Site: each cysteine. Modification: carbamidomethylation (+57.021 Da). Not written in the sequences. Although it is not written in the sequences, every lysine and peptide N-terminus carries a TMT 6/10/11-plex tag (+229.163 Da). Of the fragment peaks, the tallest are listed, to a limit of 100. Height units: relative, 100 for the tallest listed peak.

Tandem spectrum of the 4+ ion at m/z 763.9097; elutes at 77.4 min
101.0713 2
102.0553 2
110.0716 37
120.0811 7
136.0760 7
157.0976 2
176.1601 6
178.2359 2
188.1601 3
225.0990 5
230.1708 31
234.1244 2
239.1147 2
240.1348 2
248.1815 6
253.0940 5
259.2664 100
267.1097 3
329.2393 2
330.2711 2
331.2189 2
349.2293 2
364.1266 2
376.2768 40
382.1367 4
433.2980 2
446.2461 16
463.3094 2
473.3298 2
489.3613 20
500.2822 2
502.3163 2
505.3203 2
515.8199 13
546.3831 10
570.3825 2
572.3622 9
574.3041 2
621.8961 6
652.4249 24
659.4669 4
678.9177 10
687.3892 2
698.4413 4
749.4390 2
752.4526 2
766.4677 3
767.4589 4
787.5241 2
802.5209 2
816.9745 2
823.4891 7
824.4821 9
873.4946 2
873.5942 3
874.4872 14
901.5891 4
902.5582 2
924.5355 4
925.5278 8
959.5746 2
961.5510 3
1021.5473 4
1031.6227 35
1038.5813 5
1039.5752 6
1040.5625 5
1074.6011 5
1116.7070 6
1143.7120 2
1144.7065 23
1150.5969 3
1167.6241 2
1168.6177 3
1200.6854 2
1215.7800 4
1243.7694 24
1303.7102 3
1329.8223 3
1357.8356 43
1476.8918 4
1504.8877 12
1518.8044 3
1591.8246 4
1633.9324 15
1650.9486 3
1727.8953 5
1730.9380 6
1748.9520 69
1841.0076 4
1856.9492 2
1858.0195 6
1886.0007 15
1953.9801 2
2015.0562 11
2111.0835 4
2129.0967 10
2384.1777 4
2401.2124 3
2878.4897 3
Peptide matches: {"TNKVEIVNFEDHEN[Deamidated]TGNYLK": "45%", "TNKVEIVN[Deamidated]FEDHENTGNYLK": "20%"}
The fragments leave the site open.
Measured neutral mass: 3051.610 Da
Fragment assignments (first sequence):
  102.06 immonium E
  110.07 immonium H
  120.08 immonium F
  136.08 immonium Y
  230.17 cleaved tag
  331.22 b1
  364.13 internal EDH-H2O
  376.28 y1
  382.14 internal EDH
  489.36 y2
  515.82 b5(2+)
  572.36 b6(2+)
  621.90 b7(2+)
  652.42 y3
  678.92 b8(2+)
  749.44 y4-NH3
  752.45 b9(2+)
  766.47 y4
  802.52 b3
  816.97 b10(2+)
  823.49 y5
  873.59 a4
  874.49 b11(2+)
  901.59 b4
  924.54 y6
  1021.55 y7-H2O
  1143.71 b6
  1150.60 y8-H2O
  1168.62 y8
  1730.94 b11-NH3
  2111.08 b14-H2O
  2129.10 b14
  2384.18 b17-NH3
  2401.21 b17

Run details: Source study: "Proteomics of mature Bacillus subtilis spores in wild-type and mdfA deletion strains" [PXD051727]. Origin (species): Bacillus subtilis PY79. The sample: strain: PY79; material: mature spores; extract: high pH reversed-phase peptide fraction; fraction: 3. The proteins were cleaved with trypsin. Measurements were performed with Orbitrap Fusion as the instrument.